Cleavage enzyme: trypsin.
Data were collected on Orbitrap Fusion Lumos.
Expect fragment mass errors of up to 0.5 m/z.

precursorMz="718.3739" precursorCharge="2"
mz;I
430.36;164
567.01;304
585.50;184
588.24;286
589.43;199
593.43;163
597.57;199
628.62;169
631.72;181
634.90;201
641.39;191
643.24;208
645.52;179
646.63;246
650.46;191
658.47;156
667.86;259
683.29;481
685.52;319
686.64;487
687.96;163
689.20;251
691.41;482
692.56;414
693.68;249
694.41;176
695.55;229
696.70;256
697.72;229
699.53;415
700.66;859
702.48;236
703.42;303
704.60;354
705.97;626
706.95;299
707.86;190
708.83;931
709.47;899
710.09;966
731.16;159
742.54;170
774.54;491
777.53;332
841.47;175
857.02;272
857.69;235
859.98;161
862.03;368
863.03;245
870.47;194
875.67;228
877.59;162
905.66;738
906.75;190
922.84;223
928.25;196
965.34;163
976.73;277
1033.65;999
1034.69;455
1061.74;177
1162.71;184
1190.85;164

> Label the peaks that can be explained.
y4	430.36
y7	777.53
y9	905.66
y10	976.73
y11	1033.65
y12^2	567.01
b7	588.24
b10	877.59
b13	1190.85
b8-H2O	641.39
p-H2O^2	709.47
y9 isotope	906.75
y11 isotope	1034.69

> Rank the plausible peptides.
VGFVGAGAM[+15.9949]AEAIAR (0.99)

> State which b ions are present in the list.
b7, b10 and b13.